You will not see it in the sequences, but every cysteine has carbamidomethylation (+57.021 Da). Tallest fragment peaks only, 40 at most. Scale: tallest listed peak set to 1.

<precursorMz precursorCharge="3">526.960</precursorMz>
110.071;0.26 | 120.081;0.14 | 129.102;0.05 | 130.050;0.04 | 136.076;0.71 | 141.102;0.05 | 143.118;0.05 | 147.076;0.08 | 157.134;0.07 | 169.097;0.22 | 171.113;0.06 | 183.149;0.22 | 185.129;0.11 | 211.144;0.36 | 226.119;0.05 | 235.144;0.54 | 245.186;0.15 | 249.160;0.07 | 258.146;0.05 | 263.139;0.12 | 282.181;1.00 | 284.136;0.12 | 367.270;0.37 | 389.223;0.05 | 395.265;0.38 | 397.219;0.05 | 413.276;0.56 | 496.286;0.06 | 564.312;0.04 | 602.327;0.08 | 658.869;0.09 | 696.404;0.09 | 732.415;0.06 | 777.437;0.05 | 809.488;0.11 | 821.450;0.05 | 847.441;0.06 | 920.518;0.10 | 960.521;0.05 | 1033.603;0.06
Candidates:
#1 YVLGSVLDHVVLHQ (confidence 98%)
Mods: none; Molecular formula: C73H115N19O20; Monoisotopic mass: 1577.8566 Da; Matched intensity: 34%; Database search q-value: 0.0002; Neutral mass: 1577.858 Da
Marked peaks:
m/z 110.071: immonium H
m/z 130.050: y1-NH3
m/z 136.076: immonium Y
m/z 147.076: y1
m/z 235.144: a2
m/z 258.146: internal LGS
m/z 263.139: b2
m/z 284.136: y2
m/z 397.219: y3
m/z 496.286: y4
m/z 602.327: y11^2
m/z 658.869: y12^2
m/z 847.441: b8
m/z 960.521: y8

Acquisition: Peptides were produced with trypsin as the protease. Fragmentation was carried out by HCD, with Orbitrap Exploris 480 as the instrument.